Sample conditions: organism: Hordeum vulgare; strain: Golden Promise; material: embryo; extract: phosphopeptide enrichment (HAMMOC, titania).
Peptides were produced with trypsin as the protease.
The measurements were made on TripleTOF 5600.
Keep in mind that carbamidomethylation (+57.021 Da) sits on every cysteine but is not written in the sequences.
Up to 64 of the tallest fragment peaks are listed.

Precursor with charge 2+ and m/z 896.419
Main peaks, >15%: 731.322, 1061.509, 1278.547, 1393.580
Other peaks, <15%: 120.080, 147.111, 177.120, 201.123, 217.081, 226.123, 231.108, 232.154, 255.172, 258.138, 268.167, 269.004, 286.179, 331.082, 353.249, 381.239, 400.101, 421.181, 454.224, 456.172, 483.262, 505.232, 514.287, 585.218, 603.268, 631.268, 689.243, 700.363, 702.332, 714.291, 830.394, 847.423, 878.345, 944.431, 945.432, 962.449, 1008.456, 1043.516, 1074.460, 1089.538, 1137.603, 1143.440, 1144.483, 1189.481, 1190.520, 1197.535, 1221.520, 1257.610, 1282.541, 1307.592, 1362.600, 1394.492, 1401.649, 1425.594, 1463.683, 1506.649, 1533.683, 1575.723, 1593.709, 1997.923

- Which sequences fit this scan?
  - VVSIDGFEDVPENDEK	0.99

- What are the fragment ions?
  147.111  y1
505.232  y4
731.322  y6
830.394  y7
945.432  y8
1074.460  y9
1221.520  y10
1278.547  y11
1393.580  y12
1506.649  y13
1593.709  y14
286.179  b3
514.287  b5
847.423  b8
962.449  b9
1061.509  b10
1401.649  b13
714.291  y6-NH3
631.268  y11-NH3++
268.167  b3-H2O
700.363  b7-H2O
944.431  b9-H2O
1043.516  b10-H2O
201.123  SI internal
456.172  PEND internal
585.218  PENDE internal
120.080  Imm-F

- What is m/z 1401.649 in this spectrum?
  That peak, m/z 1401.649, is b13: the first 13 residues (VVSIDGFEDVPEN), charge 1+.

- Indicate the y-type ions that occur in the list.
  y1, y4, y6, y7, y8, y9, y10, y11, y12, y13 and y14.

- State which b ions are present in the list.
  b3, b5, b8, b9, b10 and b13.